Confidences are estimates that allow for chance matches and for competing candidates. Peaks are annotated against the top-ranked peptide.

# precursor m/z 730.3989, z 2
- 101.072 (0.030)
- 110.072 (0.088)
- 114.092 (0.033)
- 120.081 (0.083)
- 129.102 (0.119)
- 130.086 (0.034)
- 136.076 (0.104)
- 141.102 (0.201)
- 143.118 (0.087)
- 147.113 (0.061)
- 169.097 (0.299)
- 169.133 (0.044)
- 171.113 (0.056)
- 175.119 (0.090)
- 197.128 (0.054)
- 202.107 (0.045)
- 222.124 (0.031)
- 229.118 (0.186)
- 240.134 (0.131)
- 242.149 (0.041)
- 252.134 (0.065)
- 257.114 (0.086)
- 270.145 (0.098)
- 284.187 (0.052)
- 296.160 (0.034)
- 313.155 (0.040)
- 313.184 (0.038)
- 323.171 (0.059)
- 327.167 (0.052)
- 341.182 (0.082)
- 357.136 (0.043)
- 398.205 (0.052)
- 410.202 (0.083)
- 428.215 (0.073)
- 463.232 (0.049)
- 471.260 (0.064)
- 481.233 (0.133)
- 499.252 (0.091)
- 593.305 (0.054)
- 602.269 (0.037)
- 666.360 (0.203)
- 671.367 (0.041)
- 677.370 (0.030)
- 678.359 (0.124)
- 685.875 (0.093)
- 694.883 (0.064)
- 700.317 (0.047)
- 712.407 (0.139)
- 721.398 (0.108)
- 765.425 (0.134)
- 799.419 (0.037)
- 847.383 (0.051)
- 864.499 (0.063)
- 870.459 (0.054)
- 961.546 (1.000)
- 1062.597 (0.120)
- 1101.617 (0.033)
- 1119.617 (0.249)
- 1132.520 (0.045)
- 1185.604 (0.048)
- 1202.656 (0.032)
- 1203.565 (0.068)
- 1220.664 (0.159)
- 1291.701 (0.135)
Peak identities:
175.119,y1 +R
666.360,y6
765.425,y7 +V
864.499,y8 +V
961.546,y9 +P
1062.597,y10 +T
1119.617,y11 +G
1220.664,y12 +T
1291.701,y13 +A
694.883,y14^2 +P
169.097,b2 +AP
240.134,b3 +A
341.182,b4 +T
398.205,b5 +G
499.252,b6 +T
1202.656,y12-H2O
685.875,y14-H2O^2
222.124,b3-H2O
323.171,b4-H2O
141.102,a2
471.260,a6
721.398,p-H2O^2
143.118,GL-CO internal
169.133,PV-CO internal
171.113,GL internal
197.128,PV internal
252.134,PAT-H2O internal
270.145,PAT internal
327.167,PATG internal
428.215,PATGT internal
136.076,imm(Y)
Candidates, best first:
  APATGTPVVGGLTYR [confident, 99%]
Elemental formula: C65H106N18O20
Theoretical neutral mass: 1458.7831 Da
Error: +0.1 ppm
Matched intensity: 66%
Bond coverage: 10 of 14
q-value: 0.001
Protein's organism: Mus musculus
Measured neutral mass: 1458.783 Da

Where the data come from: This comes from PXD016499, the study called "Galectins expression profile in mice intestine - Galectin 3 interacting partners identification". Species: Mus musculus. Recorded for this sample: strain: C57BL/6; material: jejunum enterocytes. Protein cleavage by trypsin. Dissociation method: HCD.